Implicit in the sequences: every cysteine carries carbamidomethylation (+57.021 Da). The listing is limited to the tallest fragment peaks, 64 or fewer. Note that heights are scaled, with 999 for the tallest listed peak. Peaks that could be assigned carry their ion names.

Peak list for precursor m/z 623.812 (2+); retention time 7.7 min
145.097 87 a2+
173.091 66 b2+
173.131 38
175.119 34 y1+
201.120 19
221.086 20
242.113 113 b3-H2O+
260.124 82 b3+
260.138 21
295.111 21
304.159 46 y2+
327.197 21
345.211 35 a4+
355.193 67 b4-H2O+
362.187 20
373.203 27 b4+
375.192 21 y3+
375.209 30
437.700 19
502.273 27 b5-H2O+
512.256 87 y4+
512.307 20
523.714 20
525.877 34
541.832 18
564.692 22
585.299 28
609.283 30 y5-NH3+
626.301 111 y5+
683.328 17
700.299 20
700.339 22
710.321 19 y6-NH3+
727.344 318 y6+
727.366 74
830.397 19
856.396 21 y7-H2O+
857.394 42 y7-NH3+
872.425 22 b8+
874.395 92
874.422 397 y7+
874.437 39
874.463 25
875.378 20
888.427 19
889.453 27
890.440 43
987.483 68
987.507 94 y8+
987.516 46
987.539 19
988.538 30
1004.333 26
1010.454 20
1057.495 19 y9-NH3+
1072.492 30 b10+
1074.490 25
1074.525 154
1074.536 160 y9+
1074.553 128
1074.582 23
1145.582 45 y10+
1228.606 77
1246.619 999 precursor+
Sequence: TASLFTNHAER
P(correct): 99%
Other contenders: -
Chemical formula: C53H83N17O18
Calculated mass: 1245.6102 Da
Matched intensity: 68%
Backbone bonds with an ion: 10 of 10

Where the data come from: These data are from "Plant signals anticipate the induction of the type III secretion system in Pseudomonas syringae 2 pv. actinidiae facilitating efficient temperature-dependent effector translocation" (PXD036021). organism=Pseudomonas syringae. Recorded for this sample: material: culture supernatant (secretome); medium: hrp-inducing minimal medium (HIM). Protease for the digest: trypsin. Spectra were acquired on TripleTOF 5600.